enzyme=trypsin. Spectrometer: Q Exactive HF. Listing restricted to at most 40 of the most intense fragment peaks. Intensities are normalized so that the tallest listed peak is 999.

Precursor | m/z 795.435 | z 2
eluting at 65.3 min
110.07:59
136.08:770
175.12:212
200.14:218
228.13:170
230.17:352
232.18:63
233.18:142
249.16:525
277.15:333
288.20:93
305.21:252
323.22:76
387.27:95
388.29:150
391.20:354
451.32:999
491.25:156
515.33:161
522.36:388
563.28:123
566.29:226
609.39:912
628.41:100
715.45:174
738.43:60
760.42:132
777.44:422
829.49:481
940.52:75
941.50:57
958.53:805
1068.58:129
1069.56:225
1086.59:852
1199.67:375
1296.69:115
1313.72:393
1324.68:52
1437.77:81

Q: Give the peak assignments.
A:
175.12,y1
288.20,y2
387.27,y3
515.33,y4
628.41,y5
715.45,y6
829.49,y7
958.53,y8
1086.59,y9
1199.67,y10
1313.72,y11
277.15,b2
391.20,b3
940.52,y8-H2O
941.50,y8-NH3
1068.58,y9-H2O
1069.56,y9-NH3
1296.69,y11-NH3
249.16,a2
200.14,int(LN-CO)
228.13,int(LN)
136.08,immonium Y

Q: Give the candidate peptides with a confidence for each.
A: YLNLQENSIQVIR (high, 99%)